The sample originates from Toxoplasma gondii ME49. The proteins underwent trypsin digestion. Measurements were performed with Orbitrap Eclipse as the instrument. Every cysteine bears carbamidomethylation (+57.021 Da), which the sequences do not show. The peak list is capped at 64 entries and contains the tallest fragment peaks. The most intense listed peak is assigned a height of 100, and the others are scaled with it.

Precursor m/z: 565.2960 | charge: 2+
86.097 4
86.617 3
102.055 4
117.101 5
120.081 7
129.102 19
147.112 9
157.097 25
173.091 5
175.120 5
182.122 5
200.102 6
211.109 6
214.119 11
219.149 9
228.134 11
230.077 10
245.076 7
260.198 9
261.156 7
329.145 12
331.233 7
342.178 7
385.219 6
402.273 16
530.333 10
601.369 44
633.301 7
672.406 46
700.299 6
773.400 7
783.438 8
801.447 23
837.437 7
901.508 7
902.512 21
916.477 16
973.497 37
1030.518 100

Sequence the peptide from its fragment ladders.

The precursor at m/z 565.2960, charge 2+, has a neutral mass of 1128.577 Da.

y series read C-terminus first; origin at water plus a proton (19.018):
y1 147.112: +128.094 = K
y2 260.198: +113.086 = L/I
y3 331.233: +71.035 = A
y4 402.273: +71.040 = A
y5 530.333: +128.060 = Q
y6 601.369: +71.036 = A
y7 672.406: +71.037 = A
y8 801.447: +129.041 = E
y9 916.477: +115.030 = D
y10 973.497: +57.020 = G
y11 1030.518: +57.021 = G
Last y -> MH+ (whole peptide): 99.07 = V

b series read N-terminus first; origin at a proton (1.007):
b 157.097: +156.090 = tentatively R, or G + V, order unknown
b 214.119: +57.022 = G
b 329.145: +115.026 = D

VGGDEAAQAALK matches; calculated mass 1128.578 Da. The mass differences alone cannot distinguish L from I.

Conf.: 99%
Explained peaks: 86.097 immonium L/I; 102.055 immonium E; 129.102 a2; 147.112 y1; 157.097 b2; 200.102 int(AQ); 214.119 b3; 230.077 int(GGD); 245.076 int(DE); 260.198 y2; 329.145 b4; 331.233 y3; 342.178 int(AAQA); 402.273 y4; 530.333 y5; 601.369 y6; 672.406 y7; 783.438 y8-H2O; 801.447 y8; 916.477 y9; 973.497 y10; 1030.518 y11